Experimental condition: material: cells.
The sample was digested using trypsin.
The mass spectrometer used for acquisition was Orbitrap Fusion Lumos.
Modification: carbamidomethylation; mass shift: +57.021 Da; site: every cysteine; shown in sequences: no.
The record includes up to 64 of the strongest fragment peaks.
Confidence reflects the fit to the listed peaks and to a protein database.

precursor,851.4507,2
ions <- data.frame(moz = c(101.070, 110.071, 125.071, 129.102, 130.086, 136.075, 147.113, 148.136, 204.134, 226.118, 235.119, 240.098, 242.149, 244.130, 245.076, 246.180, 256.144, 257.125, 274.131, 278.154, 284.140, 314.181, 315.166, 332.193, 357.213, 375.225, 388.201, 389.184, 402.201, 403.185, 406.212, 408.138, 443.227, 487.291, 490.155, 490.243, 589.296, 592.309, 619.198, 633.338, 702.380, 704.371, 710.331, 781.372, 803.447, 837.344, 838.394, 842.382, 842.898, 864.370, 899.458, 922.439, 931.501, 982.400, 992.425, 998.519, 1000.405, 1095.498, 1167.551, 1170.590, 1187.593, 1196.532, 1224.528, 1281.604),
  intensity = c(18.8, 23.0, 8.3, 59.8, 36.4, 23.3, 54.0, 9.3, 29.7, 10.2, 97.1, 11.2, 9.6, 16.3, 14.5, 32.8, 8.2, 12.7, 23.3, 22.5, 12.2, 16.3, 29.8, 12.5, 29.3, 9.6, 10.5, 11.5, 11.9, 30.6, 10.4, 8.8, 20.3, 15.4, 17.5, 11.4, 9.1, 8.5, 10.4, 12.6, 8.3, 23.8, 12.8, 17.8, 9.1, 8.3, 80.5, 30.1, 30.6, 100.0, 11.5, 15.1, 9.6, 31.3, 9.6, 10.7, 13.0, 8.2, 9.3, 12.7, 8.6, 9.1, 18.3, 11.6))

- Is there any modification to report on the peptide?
  No, there is none to report.

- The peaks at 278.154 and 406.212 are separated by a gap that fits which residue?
  The observed gap, 128.058, agrees with the residue mass of glutamine (Q), 128.059.

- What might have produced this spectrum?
  KDSAIQQQVANLQMK
Probability: 0.99

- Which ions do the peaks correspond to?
  101.070 imm. Q, 129.102 y1-18, 130.086 y1-17, 147.113 y1, 226.118 b2-18, 244.130 b2, 278.154 y2, 388.201 y3-18, 389.184 y3-17, 402.201 b4, 406.212 y3, 592.309 b11^2, 633.338 y5, 704.371 y6, 803.447 y7, 899.458 b8, 931.501 y8, 998.519 b9, 1170.590 y10-17

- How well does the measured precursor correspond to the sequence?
  Theoretical m/z = 851.4513, thus error = -0.6 ppm.

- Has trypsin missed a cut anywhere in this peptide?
  Missed cleavage count: 1; located after K1.

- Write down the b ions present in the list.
  b2, b4, b8, b9 and b11.